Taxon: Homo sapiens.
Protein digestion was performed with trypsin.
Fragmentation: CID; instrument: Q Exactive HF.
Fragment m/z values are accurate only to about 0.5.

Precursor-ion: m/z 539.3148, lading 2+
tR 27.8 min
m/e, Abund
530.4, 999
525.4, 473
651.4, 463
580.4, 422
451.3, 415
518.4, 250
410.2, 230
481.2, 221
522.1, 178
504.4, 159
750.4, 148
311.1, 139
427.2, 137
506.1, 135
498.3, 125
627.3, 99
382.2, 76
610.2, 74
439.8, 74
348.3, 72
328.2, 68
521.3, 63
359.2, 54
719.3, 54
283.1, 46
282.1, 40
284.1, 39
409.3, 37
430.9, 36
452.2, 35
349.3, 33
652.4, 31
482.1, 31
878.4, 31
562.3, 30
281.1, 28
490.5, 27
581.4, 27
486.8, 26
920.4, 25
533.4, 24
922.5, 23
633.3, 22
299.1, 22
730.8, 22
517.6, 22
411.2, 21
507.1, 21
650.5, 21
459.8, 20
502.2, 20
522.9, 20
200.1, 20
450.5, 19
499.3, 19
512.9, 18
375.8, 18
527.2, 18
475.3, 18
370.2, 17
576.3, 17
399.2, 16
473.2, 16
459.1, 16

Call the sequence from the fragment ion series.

The 2+ precursor ion, m/z 539.3148, has neutral mass 1076.615 Da.

y series, C-terminal end first, starting from the mass of water plus a proton (19.018):
y1 451.3: +432.3 = K(+304.21)
y2 580.4: +129.1 = E
y3 651.4: +71.0 = A
y4 750.4: +99.0 = V
Last y -> MH+ (whole peptide): 327.2 = an unassigned stretch

b ladder, read from the N-terminal end, beginning with a proton (1.007):
b2 200.1: +199.1 = a gap, perhaps A + Q
b3 328.2: +128.1 = Q
b4 427.2: +99.0 = V
b5 498.3: +71.1 = A
b6 627.3: +129.0 = E
Difference between MH+ less water and the last b ion: 432.3 = K(+304.21)

Result: [199.1]QVAEK[+304.2071], incomplete where a mass is shown.

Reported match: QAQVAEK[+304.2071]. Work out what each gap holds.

199.1: QA, 199.096 by calculation
The whole peptide comes to 1076.615 Da, against 1076.615 measured.

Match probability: 0.99
Peak labels: prec-H2O²⁺ 530.4; y3 651.4; y2 580.4; y1 451.3; b4-NH3 410.2; b5-NH3 481.2; y4 750.4; b3-NH3 311.1; b4 427.2; b5 498.3; b6 627.3; b6-NH3 610.2; y5²⁺ 439.8; b3 328.2; b4-H2O 409.3; y1+i 452.2; y3+i 652.4; b5-NH3+i 482.1; y2-H2O 562.3; y2+i 581.4; y3-H2O 633.3; b4-NH3+i 411.2; b2 200.1; b5+i 499.3